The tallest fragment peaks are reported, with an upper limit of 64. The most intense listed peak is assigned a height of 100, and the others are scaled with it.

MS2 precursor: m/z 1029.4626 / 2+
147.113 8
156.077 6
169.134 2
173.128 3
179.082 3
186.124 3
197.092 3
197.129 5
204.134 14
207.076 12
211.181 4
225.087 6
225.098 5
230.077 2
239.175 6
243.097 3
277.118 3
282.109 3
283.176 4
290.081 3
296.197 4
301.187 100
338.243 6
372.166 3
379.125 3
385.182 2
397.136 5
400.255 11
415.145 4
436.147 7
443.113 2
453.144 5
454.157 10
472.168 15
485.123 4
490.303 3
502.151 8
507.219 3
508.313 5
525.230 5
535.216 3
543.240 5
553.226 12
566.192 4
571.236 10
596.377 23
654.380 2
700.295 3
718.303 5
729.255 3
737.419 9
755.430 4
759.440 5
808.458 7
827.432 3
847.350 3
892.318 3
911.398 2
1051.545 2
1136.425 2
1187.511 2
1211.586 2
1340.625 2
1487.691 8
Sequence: [+42.0106]-EAGDGVFEC[+57.0215]EYYPVVPGK (0.70)
Observed mass: 2056.911 Da
Peak annotations: 147.113: y1, 169.134: int PV-CO, 186.124: y2-H2O, 197.129: int PV, 204.134: y2, 225.087: b2-H2O, 230.077: int GDG, 243.097: b2, 277.118: int FE, 282.109: b3-H2O, 283.176: y3-H2O, 290.081: int EC[+57.0215], 296.197: int PVV, 301.187: y3, 397.136: b4-H2O, 400.255: y4, 415.145: b4, 453.144: int C[+57.0215]EY, 454.157: b5-H2O, 472.168: b5, 543.240: a6, 553.226: b6-H2O, 566.192: int FEC[+57.0215]E, 571.236: b6, 596.377: y6, 700.295: b7-H2O, 718.303: b7, 759.440: y7, 847.350: b8, 1051.545: y9, 1136.425: b10, 1211.586: y10, 1340.625: y11, 1487.691: y12

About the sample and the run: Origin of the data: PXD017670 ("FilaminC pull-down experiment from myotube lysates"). The study covers Homo sapiens and Mus musculus. Pull-down study testing whether FILIP1 and other myotube proteins bind differently to two filamin C (FLNc) fragments. His-tagged FLNc domains 1-3 and domains 18-21 on Ni-NTA beads were used as bait in lysates of differentiated mouse C2 myotubes, with empty beads as control; one gel band per lane was analysed. C2 myotube lysate incubated with Ni-NTA beads carrying His-tagged FLNc d1-3 or d18-21; elution in Laemmli buffer, SDS-PAGE, one band per lane, in-gel tryptic digest; nano-LC (µPAC C18, 1 h gradient) on Q Exactive Plus, HCD. Recorded for this sample: strain: C2 myotubes; material: myotube lysate pull-down eluate (gel band). The sample was digested using trypsin. Processing: isotope clusters collapsed and converted to charge 1; other peaks left as measured.